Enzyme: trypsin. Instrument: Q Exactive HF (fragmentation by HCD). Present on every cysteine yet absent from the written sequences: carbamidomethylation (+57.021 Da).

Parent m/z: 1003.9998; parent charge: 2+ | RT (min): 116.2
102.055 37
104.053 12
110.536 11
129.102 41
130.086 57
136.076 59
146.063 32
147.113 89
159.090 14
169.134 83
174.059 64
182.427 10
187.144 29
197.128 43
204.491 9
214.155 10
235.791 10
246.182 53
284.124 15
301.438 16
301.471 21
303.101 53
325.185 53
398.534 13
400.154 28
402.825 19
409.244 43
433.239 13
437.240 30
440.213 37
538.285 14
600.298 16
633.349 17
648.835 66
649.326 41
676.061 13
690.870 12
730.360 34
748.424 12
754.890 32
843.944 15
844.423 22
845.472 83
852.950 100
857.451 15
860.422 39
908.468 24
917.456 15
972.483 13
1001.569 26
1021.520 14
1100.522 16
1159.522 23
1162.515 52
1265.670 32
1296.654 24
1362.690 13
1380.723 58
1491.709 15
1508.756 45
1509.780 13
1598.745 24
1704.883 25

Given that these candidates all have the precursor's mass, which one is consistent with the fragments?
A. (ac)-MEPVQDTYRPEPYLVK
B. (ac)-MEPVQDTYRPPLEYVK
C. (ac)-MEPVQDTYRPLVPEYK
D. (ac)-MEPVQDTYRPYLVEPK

Answer: B, (ac)-MEPVQDTYRPPLEYVK.

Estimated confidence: near certain, 99%
Ions assigned:
102.055,imm. E
104.053,imm. M
129.102,y1-H2O
130.086,y1-NH3
136.076,imm. Y
146.063,a1
147.113,y1
169.134,internal PV-CO
174.059,b1
197.128,internal PV
246.182,y2
303.101,b2
325.185,internal PVQ
400.154,b3
409.244,y3
437.240,internal PPLE
440.213,internal PVQD
538.285,y4
600.298,internal PPLEY
633.349,y10(2+)
690.870,y11(2+)
748.424,y6
754.890,y12(2+)
843.944,y14-H2O(2+)
844.423,y14-NH3(2+)
845.472,y7
852.950,y14(2+)
908.468,y15-H2O(2+)
917.456,y15(2+)
1001.569,y8
1162.515,b9
1265.670,y10
1362.690,y11-H2O
1380.723,y11
1508.756,y12
1598.745,b13
1704.883,y14